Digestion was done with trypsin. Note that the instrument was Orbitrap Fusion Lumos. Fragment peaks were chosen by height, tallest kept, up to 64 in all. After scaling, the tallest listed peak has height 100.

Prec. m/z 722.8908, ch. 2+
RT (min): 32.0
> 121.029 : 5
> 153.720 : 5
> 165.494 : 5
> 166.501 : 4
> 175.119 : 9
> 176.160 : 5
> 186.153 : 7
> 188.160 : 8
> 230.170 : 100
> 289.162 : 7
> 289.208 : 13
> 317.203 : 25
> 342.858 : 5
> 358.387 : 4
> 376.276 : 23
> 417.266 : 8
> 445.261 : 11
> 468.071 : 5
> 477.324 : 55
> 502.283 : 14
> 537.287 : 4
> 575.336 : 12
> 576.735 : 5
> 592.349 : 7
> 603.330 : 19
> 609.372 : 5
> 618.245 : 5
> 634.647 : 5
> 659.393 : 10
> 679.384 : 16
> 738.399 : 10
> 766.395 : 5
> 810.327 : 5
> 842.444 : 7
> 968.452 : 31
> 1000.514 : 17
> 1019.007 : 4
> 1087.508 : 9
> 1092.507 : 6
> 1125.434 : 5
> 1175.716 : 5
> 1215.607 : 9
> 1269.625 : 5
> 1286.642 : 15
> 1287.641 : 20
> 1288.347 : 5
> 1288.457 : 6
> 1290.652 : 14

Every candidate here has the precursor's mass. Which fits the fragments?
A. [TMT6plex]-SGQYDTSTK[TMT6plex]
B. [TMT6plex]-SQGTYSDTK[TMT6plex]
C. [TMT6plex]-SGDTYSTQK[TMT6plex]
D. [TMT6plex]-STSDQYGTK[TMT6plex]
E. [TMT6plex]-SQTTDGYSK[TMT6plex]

The answer is B. Matched b and y fragment ions: 5 for A, 12 for B, 2 for C, 4 for D and 4 for E.

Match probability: 99%
Labelled peaks:
230.170  tag ion
289.208  a1
317.203  b1
376.276  y1
417.266  a2
445.261  b2
477.324  y2
502.283  b3
575.336  a4
592.349  y3
603.330  b4
679.384  y4
738.399  a5
766.395  b5
842.444  y5
968.452  b7
1000.514  y7